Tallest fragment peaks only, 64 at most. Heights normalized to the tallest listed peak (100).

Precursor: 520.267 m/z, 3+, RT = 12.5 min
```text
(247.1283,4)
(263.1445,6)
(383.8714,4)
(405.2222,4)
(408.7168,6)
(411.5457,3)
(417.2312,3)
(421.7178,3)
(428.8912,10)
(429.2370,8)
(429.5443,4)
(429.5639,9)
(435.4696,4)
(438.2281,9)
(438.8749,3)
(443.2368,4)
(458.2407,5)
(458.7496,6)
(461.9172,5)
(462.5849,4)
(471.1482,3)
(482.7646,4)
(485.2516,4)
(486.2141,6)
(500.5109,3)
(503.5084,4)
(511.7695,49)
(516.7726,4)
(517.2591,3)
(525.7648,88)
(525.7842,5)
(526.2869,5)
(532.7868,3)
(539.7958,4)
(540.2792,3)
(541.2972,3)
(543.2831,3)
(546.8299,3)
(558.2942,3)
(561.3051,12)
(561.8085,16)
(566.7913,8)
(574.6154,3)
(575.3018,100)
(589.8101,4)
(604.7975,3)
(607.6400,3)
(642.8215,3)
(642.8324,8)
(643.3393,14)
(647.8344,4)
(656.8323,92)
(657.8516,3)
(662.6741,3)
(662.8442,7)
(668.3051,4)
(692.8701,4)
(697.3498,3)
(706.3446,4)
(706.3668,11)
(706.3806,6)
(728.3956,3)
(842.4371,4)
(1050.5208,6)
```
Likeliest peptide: SFNHVTRAHVYVE, 0.99
Mods: none
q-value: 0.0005
Protein match: Uricase (Uox, P25688)
Position in protein: 101-113
Taxon: Mus musculus
Neutral mass: 1557.779 Da
Peak labels:
```text
(247.1283,4) "y2"
(263.1445,6) "?"
(383.8714,4) "?"
(405.2222,4) "?"
(408.7168,6) "?"
(411.5457,3) "?"
(417.2312,3) "?"
(421.7178,3) "b7(2+)"
(428.8912,10) "?"
(429.2370,8) "?"
(429.5443,4) "?"
(429.5639,9) "?"
(435.4696,4) "?"
(438.2281,9) "?"
(438.8749,3) "?"
(443.2368,4) "?"
(458.2407,5) "?"
(458.7496,6) "?"
(461.9172,5) "?"
(462.5849,4) "?"
(471.1482,3) "?"
(482.7646,4) "?"
(485.2516,4) "?"
(486.2141,6) "b4"
(500.5109,3) "?"
(503.5084,4) "?"
(511.7695,49) "?"
(516.7726,4) "?"
(517.2591,3) "b9-NH3(2+)"
(525.7648,88) "b9(2+)"
(525.7842,5) "?"
(526.2869,5) "?"
(532.7868,3) "?"
(539.7958,4) "?"
(540.2792,3) "?"
(541.2972,3) "?"
(543.2831,3) "?"
(546.8299,3) "?"
(558.2942,3) "?"
(561.3051,12) "?"
(561.8085,16) "?"
(566.7913,8) "b10-NH3(2+)"
(574.6154,3) "?"
(575.3018,100) "b10(2+)"
(589.8101,4) "?"
(604.7975,3) "?"
(607.6400,3) "?"
(642.8215,3) "?"
(642.8324,8) "?"
(643.3393,14) "?"
(647.8344,4) "b11-H2O(2+)"
(656.8323,92) "b11(2+)"
(657.8516,3) "?"
(662.6741,3) "?"
(662.8442,7) "y11(2+)"
(668.3051,4) "?"
(692.8701,4) "?"
(697.3498,3) "b12-H2O(2+)"
(706.3446,4) "?"
(706.3668,11) "b12(2+)"
(706.3806,6) "?"
(728.3956,3) "?"
(842.4371,4) "b7"
(1050.5208,6) "b9"
```

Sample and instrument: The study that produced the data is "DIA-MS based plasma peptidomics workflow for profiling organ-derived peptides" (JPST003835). The sample comes from Mus musculus. Recorded for this sample: material: liver; extract: endogenous peptide extract. The workflow contained no protease digestion step. Instrument: timsTOF HT.